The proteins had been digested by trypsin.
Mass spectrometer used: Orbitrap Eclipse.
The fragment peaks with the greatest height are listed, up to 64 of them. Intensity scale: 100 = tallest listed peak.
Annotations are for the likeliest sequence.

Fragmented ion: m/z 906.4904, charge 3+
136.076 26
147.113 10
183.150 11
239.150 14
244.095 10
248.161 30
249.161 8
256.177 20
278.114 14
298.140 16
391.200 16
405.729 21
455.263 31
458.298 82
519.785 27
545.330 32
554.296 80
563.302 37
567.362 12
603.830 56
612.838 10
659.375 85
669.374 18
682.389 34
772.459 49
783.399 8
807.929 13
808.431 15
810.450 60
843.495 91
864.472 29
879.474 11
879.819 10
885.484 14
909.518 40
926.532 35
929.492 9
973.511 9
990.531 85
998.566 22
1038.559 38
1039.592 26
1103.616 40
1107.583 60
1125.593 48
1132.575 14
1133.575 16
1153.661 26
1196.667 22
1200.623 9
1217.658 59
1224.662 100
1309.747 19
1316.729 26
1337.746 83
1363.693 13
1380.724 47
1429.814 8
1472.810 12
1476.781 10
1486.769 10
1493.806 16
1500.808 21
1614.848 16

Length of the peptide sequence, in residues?
Residue count: 24.

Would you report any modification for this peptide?
Yes. The peptide carries the following: oxidation on M16.

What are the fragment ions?
136.076: immonium Y; 147.113: y1; 239.150: b2-NH3; 244.095: internal DQ; 248.161: y2; 256.177: b2; 278.114: internal YN; 391.200: internal LYN; 405.729: b7^2+; 455.263: b8^2+; 458.298: y4; 519.785: b9^2+; 545.330: y5; 554.296: b10-H2O^2+; 563.302: b10^2+; 567.362: b5; 603.830: b11-H2O^2+; 612.838: b11^2+; 659.375: y6; 669.374: b12^2+; 682.389: b6; 772.459: y7; 807.929: b14^2+; 808.431: b14^2+ isotope; 810.450: b7; 843.495: y8; 864.472: b15^2+; 909.518: b8; 926.532: y9-CH4SO; 973.511: b17^2+; 990.531: y9; 1038.559: b9; 1103.616: y10; 1107.583: b10-H2O; 1125.593: b10; 1153.661: y11-CH4SO; 1196.667: a11; 1200.623: y11-NH3; 1217.658: y11; 1224.662: b11; 1309.747: a12; 1316.729: y12-CH4SO; 1337.746: b12; 1363.693: y12-NH3; 1380.724: y12; 1429.814: y13-CH4SO; 1472.810: a13; 1476.781: y13-NH3; 1493.806: y13; 1500.808: b13; 1614.848: b14

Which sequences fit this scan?
VRPTIDQVESVLYNLM(+15.99)AINSPITK
Match confidence: very high